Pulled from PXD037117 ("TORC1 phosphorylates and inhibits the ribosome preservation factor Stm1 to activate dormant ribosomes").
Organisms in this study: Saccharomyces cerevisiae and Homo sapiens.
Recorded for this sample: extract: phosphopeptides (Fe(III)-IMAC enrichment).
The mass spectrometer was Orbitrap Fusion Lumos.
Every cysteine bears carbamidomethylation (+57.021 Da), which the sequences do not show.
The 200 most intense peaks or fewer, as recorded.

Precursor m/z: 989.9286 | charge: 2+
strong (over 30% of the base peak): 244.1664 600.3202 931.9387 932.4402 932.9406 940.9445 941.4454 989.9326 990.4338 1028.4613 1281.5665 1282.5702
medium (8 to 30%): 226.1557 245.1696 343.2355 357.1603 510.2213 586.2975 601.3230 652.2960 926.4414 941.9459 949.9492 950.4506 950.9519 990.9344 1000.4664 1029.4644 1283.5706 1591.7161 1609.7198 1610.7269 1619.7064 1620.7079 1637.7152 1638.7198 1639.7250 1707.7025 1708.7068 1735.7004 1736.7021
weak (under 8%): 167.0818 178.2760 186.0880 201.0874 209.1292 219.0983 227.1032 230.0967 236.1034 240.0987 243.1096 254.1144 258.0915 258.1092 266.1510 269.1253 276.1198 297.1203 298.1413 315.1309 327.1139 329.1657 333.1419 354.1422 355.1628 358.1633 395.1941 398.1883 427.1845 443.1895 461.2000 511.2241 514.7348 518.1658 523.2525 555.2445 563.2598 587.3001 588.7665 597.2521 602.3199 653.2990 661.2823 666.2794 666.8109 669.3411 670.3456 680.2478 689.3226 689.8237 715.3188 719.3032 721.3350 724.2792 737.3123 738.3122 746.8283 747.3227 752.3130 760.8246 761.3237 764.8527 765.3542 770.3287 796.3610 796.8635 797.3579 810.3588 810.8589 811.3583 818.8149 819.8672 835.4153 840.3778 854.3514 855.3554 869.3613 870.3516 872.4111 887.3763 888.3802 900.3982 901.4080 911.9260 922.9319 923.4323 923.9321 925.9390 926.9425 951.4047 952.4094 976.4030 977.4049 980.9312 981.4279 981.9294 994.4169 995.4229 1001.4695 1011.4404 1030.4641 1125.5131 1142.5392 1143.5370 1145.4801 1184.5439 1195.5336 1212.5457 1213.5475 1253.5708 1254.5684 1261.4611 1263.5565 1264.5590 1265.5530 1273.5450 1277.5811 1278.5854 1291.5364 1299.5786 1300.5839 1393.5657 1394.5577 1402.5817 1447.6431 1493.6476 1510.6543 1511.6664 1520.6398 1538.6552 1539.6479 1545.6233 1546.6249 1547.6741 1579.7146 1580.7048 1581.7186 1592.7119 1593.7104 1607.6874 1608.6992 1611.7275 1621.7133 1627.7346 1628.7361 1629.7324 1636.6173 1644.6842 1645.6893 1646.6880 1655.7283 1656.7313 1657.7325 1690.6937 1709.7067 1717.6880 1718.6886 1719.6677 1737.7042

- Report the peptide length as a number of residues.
  Number of residues: 18.

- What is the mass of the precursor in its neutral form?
  The calculation (m/z − 1.00728) × 2 returns 1977.843 Da.

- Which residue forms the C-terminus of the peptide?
  Lysine (K)

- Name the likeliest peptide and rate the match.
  {"STSGPRPGCQPSS[Phospho]PCVPK": "very strong"}

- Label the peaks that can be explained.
  244.1664 y2, 343.2355 y3, 600.3202 y5, 854.3514 y7, 951.4047 y8, 1393.5657 y12, 276.1198 b3, 333.1419 b4, 586.2975 b6, 900.3982 b9, 1028.4613 b10, 514.7348 b10++, 1125.5131 b11, 563.2598 b11++, 1212.5457 b12, 1636.6173 b15, 818.8149 b15++, 1735.7004 b16, 226.1557 y2-H2O, 669.3411 y6-H3PO4, 887.3763 y16-NH3++, 258.1092 b3-H2O, 315.1309 b4-H2O, 1011.4404 b10-NH3, 1281.5665 b13-H3PO4, 1538.6552 b15-H3PO4, 1637.7152 b16-H3PO4, 1717.6880 b16-H2O, 872.4111 a9, 1000.4664 a10, 1184.5439 a12, 1707.7025 a16, 940.9445 parent-H3PO4++, 980.9312 parent-H2O++, 981.4279 parent-NH3++, 989.9326 parent++, 230.0967 int. PC-CO, 258.0915 int. PC, 357.1603 int. PCV, 245.1696 y2 13C, 358.1633 int. PCV 13C, 587.3001 b6 13C, 601.3230 y5 13C, 602.3199 y5 13C2, 670.3456 y6-H3PO4 13C, 855.3554 y7 13C, 901.4080 b9 13C, 941.4454 parent-H3PO4++ 13C, 941.9459 parent-H3PO4++ 13C2, 952.4094 y8 13C, 981.9294 parent-NH3++ 13C, 990.4338 parent++ 13C, 990.9344 parent++ 13C2, 1001.4695 a10 13C, 1029.4644 b10 13C, 1030.4641 b10 13C2, 1213.5475 b12 13C, 1282.5702 b13-H3PO4 13C, 1283.5706 b13-H3PO4 13C2, 1394.5577 y12 13C, 1539.6479 b15-H3PO4 13C, 1638.7198 b16-H3PO4 13C, 1639.7250 b16-H3PO4 13C2, 1708.7068 a16 13C, 1709.7067 a16 13C2, 1718.6886 b16-H2O 13C, 1719.6677 b16-H2O 13C2, 1736.7021 b16 13C, 1737.7042 b16 13C2

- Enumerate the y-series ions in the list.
  y2, y3, y5, y7, y8 and y12.